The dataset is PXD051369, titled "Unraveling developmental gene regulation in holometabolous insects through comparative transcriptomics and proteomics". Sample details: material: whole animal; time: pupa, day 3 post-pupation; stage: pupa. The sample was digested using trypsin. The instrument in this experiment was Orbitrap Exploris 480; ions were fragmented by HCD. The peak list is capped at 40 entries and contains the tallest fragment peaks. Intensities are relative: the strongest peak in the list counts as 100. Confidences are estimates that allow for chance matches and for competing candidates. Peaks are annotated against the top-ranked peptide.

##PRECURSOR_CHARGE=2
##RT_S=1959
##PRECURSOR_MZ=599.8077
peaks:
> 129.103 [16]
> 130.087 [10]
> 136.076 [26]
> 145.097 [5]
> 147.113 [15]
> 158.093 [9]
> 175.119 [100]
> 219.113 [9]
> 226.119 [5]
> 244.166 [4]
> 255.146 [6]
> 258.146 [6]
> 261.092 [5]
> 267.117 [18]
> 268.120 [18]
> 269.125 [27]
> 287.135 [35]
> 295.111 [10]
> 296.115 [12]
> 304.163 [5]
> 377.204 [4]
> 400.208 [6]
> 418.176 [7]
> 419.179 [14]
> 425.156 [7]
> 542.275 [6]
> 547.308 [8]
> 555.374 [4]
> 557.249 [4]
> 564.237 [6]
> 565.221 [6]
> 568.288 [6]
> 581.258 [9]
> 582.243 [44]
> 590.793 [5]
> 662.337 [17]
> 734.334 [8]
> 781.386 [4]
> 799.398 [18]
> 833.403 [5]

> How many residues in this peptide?
Number of residues: 11.

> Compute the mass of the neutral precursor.
1197.601 Da, obtained as 2 × (m/z − 1.00728).

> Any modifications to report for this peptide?
Yes. The peptide carries the following: deamidation on N6.

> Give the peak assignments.
147.113  y1
377.204  y3
547.308  y5
662.337  y6
799.398  y7
287.135  b3
129.103  y1-18
130.087  y1-17
258.146  y2-18
781.386  y7-18
269.125  b3-18
145.097  a2

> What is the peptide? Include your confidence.
1. ATNLHN[+0.9840]GLTEK (near certain)

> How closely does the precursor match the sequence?
theoretical_mz=599.8068; error=+1.6 ppm.

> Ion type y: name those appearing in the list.
y1, y3, y5, y6 and y7.

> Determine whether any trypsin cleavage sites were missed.
None were missed.